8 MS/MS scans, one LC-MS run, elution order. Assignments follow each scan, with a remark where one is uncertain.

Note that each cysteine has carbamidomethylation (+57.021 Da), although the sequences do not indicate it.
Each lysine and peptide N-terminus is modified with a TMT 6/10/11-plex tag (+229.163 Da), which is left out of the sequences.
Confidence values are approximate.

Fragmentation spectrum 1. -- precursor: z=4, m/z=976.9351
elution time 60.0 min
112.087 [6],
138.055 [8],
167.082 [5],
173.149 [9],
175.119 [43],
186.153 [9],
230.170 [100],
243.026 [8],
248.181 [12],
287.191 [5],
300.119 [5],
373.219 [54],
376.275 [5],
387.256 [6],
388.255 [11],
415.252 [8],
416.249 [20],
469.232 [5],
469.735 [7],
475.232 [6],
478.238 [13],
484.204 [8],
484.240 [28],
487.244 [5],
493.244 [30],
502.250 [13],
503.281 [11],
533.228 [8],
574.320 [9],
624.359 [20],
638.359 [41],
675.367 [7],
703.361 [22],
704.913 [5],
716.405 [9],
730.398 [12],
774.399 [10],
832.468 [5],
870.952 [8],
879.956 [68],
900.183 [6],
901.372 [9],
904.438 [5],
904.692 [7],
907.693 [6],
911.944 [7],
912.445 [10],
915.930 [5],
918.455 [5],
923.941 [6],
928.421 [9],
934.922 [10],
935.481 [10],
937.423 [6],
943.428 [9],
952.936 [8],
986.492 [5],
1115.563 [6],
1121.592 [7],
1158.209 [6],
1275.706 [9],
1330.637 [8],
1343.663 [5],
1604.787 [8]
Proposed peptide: WSAEASGKPSPSDPGS(ph)GTATM(ox)MNSSSRGSS(ph)PTR via the M+2 peak - 0.15 / WSAEASGKPSPSDPGSGTAT(ph)M(ox)MNSSSRGSS(ph)PTR via the M+2 peak - 0.10 / WSAEASGKPSPSDPGSGT(ph)ATM(ox)MNSSSRGSS(ph)PTR via the M+2 peak - 0.10 / WSAEASGKPSPS(ph)DPGSGTATM(ox)MNSSSRGSS(ph)PTR via the M+2 peak - 0.10
Neutral mass: 3903.711 Da (M+2 peak)
Peak labels, assuming the first: 112.087 = R-NH3 immonium, 175.119 = y1, 230.170 = intact tag, 300.119 = int PSD, 373.219 = y3, 388.255 = a1, 416.249 = b1, 484.204 = int PSPSD, 502.250 = y10-H3PO4++, 503.281 = b2, 574.320 = b3, 638.359 = b8++, 675.367 = a4, 703.361 = b4, 730.398 = b10++, 774.399 = b5, 870.952 = b13-H2O++, 879.956 = b13++, 918.455 = b7, 1275.706 = b8

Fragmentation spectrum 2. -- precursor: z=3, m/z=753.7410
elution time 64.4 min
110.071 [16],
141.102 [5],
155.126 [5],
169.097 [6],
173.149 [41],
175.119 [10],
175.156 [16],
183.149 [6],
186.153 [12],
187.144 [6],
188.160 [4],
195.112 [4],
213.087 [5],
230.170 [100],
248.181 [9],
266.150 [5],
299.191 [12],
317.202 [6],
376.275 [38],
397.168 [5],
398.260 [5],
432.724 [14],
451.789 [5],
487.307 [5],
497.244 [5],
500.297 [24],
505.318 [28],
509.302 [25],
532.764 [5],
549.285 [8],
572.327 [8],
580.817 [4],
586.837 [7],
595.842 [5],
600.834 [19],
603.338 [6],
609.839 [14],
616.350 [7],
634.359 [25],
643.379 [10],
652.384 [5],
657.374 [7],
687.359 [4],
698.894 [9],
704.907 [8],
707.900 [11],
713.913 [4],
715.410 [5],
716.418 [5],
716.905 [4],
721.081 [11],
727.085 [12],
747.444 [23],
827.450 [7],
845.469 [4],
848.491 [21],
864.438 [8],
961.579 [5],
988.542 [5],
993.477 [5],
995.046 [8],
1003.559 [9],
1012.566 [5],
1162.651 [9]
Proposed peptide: SVKEDSNLT(ph)LQ(deam)EK - 0.85
Bond coverage: 8 of 12
Neutral mass: 2258.201 Da
Residues the ladder does not order: V2-E4, S6-N7, L8-T9
Peak labels: 230.170 = intact tag, 317.202 = b1, 376.275 = y1, 398.260 = b2-H2O, 451.789 = b4++, 487.307 = y2-H2O, 500.297 = b5-H2O++, 505.318 = y2, 509.302 = b5++, 600.834 = b7-H2O++, 609.839 = b7++, 616.350 = y3-H2O, 634.359 = y3, 657.374 = b8-H2O++, 707.900 = b9-H3PO4++, 721.081 = prec-H3PO4+++, 747.444 = y4

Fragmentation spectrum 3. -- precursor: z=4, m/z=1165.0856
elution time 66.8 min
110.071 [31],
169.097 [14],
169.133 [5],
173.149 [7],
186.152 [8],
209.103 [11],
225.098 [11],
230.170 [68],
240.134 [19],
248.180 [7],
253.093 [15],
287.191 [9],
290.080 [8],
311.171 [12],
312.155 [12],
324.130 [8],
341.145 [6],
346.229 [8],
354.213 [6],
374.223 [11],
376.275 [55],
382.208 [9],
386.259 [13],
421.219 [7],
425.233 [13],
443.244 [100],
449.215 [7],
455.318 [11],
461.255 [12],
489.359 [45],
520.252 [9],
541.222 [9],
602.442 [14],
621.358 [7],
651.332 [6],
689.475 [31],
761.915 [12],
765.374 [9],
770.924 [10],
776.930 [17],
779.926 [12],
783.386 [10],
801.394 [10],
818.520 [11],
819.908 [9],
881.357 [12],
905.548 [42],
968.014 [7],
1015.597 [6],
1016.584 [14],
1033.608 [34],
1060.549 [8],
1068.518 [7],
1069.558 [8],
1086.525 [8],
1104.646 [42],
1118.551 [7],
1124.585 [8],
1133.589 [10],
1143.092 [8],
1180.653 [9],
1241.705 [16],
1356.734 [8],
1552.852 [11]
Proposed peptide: GSS(ph)PQN(deam)TTTPKPSVEGQQPAAAAACEPVDHAQSESILK - 0.80 / GSS(ph)PQ(deam)NTTTPKPSVEGQQPAAAAACEPVDHAQSESILK - 0.10
Neutral mass: 4656.313 Da
Peak labels, assuming the first: 110.071 = H immonium, 169.097 = int PA, 209.103 = int HA, 225.098 = int DH-CO, 230.170 = intact tag, 240.134 = int PAA, 253.093 = int DH, 287.191 = b1, 290.080 = int CE, 311.171 = int PAAA, 312.155 = int PVD, 324.130 = int DHA, 341.145 = int PQN(deam), 346.229 = a2, 374.223 = b2, 376.275 = y1, 382.208 = int PAAAA, 443.244 = b3-H3PO4, 449.215 = int PVDH, 455.318 = int PK, 489.359 = y2, 520.252 = int PVDHA, 541.222 = b3, 602.442 = y3, 621.358 = y9++, 689.475 = y4, 770.924 = b11-H3PO4++, 776.930 = y12++, 783.386 = b6-H3PO4, 818.520 = y5, 819.908 = b11++, 881.357 = b6, 905.548 = y6, 1015.597 = y7-H2O, 1016.584 = y7-NH3, 1033.608 = y7, 1069.558 = b17-H3PO4++, 1086.525 = b9-H3PO4, 1104.646 = y8, 1118.551 = b17++, 1133.589 = b18-H3PO4++, 1241.705 = y9, 1356.734 = y10, 1552.852 = y12

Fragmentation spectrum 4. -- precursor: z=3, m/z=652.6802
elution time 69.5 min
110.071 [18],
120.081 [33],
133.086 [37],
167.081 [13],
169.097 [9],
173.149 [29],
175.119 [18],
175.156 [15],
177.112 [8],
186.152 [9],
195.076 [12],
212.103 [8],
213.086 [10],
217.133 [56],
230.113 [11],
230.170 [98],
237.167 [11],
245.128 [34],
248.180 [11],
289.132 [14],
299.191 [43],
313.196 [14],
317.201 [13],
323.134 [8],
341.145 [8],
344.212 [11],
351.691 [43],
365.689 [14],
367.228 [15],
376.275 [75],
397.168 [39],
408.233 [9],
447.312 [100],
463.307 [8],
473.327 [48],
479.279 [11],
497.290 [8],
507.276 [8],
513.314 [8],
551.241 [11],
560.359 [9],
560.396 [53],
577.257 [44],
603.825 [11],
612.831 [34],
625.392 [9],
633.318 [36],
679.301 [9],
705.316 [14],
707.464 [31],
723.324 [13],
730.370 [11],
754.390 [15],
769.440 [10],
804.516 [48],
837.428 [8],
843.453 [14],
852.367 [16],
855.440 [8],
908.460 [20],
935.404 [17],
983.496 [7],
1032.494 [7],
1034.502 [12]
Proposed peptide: S(ph)PTQETQAPFIAK - 0.98
Bond coverage: 8 of 12
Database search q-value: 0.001
Neutral mass: 1955.019 Da
Residues the ladder does not order: P2-Q4, T6-A8
Peak labels: 120.081 = F immonium, 230.170 = intact tag, 376.275 = y1, 397.168 = b1, 447.312 = y2, 497.290 = b3-H3PO4, 560.396 = y3, 577.257 = b3-H2O, 705.316 = b4-H2O, 707.464 = y4, 723.324 = b4, 754.390 = b5-H3PO4, 804.516 = y5, 852.367 = b5, 855.440 = b6-H3PO4, 935.404 = b6-H2O, 983.496 = b7-H3PO4

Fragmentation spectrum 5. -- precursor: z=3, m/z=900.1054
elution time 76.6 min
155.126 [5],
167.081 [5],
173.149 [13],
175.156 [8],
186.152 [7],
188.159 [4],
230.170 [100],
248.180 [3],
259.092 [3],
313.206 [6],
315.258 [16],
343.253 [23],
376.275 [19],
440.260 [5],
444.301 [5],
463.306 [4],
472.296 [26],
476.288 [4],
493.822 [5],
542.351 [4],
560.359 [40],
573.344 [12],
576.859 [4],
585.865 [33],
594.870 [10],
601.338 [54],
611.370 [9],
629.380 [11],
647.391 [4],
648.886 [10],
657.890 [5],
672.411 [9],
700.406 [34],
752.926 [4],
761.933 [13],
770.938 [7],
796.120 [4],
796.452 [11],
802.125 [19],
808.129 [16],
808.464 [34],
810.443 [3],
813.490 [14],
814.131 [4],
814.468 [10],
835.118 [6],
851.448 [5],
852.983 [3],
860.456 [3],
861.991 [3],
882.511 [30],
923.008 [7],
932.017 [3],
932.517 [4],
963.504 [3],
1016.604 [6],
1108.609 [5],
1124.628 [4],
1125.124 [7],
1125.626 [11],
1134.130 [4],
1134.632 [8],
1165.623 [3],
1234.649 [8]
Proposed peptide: IEEVLS(ph)PEGS(ph)PSKS(ph)PSK - 0.80 / IEEVLS(ph)PEGS(ph)PS(ph)KSPSK - 0.10
Neutral mass: 2697.294 Da
Peak labels, assuming the first: 230.170 = intact tag, 259.092 = int EE, 315.258 = a1, 343.253 = b1, 376.275 = y1, 444.301 = a2, 463.306 = y2, 472.296 = b2, 493.822 = y5-H3PO4++, 542.351 = y3-H2O, 560.359 = y3, 573.344 = a3, 585.865 = y7-H3PO4++, 601.338 = b3, 629.380 = y4-H3PO4, 672.411 = a4, 700.406 = b4, 813.490 = b5, 882.511 = b6-H3PO4, 1108.609 = b8-H3PO4, 1165.623 = b9-H3PO4

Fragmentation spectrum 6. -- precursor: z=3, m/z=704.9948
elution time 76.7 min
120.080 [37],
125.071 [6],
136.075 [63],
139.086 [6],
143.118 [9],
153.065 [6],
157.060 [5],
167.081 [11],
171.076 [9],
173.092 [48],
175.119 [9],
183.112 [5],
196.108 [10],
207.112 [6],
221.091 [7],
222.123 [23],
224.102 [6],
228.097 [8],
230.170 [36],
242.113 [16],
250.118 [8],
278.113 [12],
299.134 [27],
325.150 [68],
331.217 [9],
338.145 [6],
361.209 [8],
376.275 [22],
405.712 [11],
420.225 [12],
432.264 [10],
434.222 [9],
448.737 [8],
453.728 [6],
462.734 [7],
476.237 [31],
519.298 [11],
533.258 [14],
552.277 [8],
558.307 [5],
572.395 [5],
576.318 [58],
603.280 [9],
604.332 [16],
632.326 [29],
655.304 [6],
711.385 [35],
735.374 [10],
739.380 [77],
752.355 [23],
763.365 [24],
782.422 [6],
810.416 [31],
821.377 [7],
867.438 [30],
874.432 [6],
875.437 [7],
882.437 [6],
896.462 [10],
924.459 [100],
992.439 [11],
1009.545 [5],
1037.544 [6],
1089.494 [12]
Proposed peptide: TTSGYAGGLSSAYGGLTS(ph)PG - 0.60 / TTSGYAGGLS(ph)SAYGGLTSPG - 0.20 / TTSGYAGGLSS(ph)AYGGLTSPG - 0.15
Neutral mass: 2111.963 Da
Peak labels, assuming the first: 136.075 = Y immonium, 173.092 = y2, 221.091 = int GY, 230.170 = intact tag, 242.113 = y3-H3PO4, 278.113 = int YGG, 331.217 = b1, 432.264 = b2, 519.298 = b3, 558.307 = b4-H2O, 576.318 = b4, 711.385 = a5, 739.380 = b5, 782.422 = a6, 810.416 = b6, 867.438 = b7, 896.462 = a8, 924.459 = b8, 1009.545 = a9, 1037.544 = b9

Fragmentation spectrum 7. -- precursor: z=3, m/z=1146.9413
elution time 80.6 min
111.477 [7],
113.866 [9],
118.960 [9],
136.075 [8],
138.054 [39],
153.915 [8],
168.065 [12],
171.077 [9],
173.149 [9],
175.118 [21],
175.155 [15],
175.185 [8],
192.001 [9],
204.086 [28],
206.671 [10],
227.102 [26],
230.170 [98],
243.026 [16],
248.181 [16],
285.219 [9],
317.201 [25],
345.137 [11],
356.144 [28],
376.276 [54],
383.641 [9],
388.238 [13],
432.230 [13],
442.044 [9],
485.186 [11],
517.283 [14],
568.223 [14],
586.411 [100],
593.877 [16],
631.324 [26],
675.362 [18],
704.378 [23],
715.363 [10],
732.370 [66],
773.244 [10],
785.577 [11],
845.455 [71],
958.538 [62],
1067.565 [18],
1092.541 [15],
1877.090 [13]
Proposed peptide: SAENTILPEEETVVQNTS(ph)AGKDPLK via the M+1 peak - 0.40 / SAENTILPEEETVVQNT(ph)SAGKDPLK via the M+1 peak - 0.25 / SAENTILPEEET(ph)VVQNTSAGKDPLK via the M+1 peak - 0.20
Neutral mass: 3437.802 Da (M+1 peak)
Peak labels, assuming the first: 227.102 = int PE, 230.170 = intact tag, 317.201 = b1, 345.137 = int ENT, 356.144 = int PEE, 376.276 = y1, 388.238 = b2, 485.186 = int PEEE, 517.283 = b3, 586.411 = y3, 593.877 = y7++, 631.324 = b4, 704.378 = a5, 732.370 = b5, 845.455 = b6, 958.538 = b7

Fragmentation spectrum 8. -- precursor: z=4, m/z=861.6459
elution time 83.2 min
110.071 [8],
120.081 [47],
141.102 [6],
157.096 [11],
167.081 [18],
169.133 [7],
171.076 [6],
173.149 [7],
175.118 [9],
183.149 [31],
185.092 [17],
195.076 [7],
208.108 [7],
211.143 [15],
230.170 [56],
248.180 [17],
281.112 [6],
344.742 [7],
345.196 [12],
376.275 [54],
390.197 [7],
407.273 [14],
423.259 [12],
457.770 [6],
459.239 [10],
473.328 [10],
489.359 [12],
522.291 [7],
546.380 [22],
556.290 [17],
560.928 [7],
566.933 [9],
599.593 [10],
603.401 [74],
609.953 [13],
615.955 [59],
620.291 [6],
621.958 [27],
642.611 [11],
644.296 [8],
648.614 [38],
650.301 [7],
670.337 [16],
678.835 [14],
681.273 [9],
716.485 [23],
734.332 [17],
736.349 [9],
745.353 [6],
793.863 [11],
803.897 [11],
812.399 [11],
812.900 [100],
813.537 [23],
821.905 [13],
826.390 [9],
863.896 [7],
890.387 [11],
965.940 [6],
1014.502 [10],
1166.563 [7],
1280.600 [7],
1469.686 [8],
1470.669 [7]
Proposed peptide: M(ox)QN(deam)NSSPSISPNTSFT(ph)S(ph)DGSPSPLGGIK via the M+1 peak - 0.45 / M(ox)Q(deam)NNSSPSISPNTSFT(ph)S(ph)DGSPSPLGGIK via the M+1 peak - 0.10
Neutral mass: 3442.554 Da (M+1 peak)
Peak labels, assuming the first: 120.081 = F immonium, 230.170 = intact tag, 376.275 = y1, 407.273 = y6++, 489.359 = y2, 546.380 = y3, 556.290 = b3-CH4SO, 603.401 = y4, 620.291 = b3, 670.337 = b4-CH4SO, 716.485 = y5, 734.332 = b4, 813.537 = y6, 890.387 = b6-H2O

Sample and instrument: Organism(s): Homo sapiens. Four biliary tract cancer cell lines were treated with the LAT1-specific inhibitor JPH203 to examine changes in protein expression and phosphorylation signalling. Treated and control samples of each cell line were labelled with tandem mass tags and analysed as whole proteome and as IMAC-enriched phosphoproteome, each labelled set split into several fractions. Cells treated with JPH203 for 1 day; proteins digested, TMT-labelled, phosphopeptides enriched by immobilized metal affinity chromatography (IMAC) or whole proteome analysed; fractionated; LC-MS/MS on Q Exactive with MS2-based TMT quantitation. Sample conditions: strain: HuCCT1; material: biliary tract cancer cells; extract: IMAC phosphopeptide enrichment. Cleaved with trypsin. Instrument | Q Exactive.